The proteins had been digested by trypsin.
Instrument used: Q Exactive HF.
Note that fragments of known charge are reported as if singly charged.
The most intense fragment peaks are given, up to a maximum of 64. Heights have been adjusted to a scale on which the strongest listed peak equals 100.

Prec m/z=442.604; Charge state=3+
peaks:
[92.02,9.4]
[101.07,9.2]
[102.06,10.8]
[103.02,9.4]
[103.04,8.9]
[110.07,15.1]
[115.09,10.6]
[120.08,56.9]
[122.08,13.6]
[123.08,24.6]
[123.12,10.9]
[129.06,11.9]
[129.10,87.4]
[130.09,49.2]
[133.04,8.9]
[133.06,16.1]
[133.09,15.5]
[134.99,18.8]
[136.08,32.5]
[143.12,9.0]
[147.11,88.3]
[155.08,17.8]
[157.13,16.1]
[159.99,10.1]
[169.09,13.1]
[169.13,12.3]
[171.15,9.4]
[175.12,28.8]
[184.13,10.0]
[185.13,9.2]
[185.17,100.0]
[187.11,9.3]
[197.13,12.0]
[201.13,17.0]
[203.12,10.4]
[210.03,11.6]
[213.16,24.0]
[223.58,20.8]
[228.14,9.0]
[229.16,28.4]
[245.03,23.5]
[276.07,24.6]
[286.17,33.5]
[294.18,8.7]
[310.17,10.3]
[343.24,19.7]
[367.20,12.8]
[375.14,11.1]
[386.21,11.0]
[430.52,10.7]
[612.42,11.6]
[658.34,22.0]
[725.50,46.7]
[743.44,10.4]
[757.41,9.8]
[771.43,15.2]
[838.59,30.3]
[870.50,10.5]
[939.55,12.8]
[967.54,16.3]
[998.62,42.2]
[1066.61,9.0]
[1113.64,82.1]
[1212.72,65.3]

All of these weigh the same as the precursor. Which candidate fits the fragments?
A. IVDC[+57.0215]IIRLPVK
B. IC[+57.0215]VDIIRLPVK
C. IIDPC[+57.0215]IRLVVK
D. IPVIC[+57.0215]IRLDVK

IVDC[+57.0215]IIRLPVK, choice A. Matched b and y ions by option: 10 for A, 7 for B, 2 for C and 2 for D.

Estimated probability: 99%
Interpreted peaks:
185.17 a(2)
147.11 y(1)
129.10 y(1)-H2O
1113.64 y(9)
1212.72 y(10)
130.09 y(1)-NH3
725.50 y(6)
998.62 y(8)
838.59 y(7)
229.16 y(2)-NH3
276.07 int(DC[+57.0215])
213.16 b(2)
343.24 y(3)
169.13 int(PV-CO)
197.13 int(PV)
612.42 y(5)
375.14 int(VDC[+57.0215])
870.50 b(7)
310.17 b(3)-H2O
133.04 C(cam) immonium